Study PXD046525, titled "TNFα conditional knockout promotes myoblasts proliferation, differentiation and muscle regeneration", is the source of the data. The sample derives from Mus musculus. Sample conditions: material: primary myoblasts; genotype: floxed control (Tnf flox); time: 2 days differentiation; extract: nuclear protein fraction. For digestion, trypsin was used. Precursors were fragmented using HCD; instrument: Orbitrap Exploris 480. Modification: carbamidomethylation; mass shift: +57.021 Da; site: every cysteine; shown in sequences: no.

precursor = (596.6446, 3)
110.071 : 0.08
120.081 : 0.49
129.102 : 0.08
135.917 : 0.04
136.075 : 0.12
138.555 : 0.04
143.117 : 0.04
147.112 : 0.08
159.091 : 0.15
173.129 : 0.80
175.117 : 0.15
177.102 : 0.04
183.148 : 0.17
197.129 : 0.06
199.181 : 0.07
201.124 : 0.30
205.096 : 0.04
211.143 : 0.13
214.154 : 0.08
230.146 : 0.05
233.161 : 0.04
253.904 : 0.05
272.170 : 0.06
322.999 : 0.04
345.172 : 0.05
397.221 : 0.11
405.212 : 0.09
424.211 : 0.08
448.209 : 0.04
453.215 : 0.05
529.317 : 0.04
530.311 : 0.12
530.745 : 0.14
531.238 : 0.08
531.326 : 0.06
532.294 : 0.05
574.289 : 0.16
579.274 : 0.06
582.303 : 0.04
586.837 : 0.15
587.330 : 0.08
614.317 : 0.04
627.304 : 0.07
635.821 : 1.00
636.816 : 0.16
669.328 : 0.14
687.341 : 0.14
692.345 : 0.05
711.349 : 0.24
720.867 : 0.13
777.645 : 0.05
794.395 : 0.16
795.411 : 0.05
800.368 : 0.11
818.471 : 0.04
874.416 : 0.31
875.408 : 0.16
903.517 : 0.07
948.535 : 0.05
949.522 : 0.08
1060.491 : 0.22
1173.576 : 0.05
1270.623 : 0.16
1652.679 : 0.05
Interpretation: SLFGIPLWYHSQSPR
Confidence in the match: secure
Next best: none
Monoisotopic mass: 1786.9155 Da
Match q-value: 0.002
Peak annotations:
635.82 → y10++
173.13 → a2+
120.08 → imm F
874.42 → y7+
201.12 → b2+
711.35 → y6+
1060.49 → y8+
183.15 → internal-IP-CO
574.29 → y5+
794.40 → y13++
1270.62 → y10+
175.12 → y1+
159.09 → imm W
530.75 → y8++
211.14 → internal-IP
720.87 → y12++
136.08 → imm Y
397.22 → internal-PLW
405.21 → b4+
110.07 → imm H
627.30 → y10-NH3++
272.17 → y2+
1173.58 → y9+
692.35 → y11++
205.10 → internal-FG
177.10 → internal-FG-CO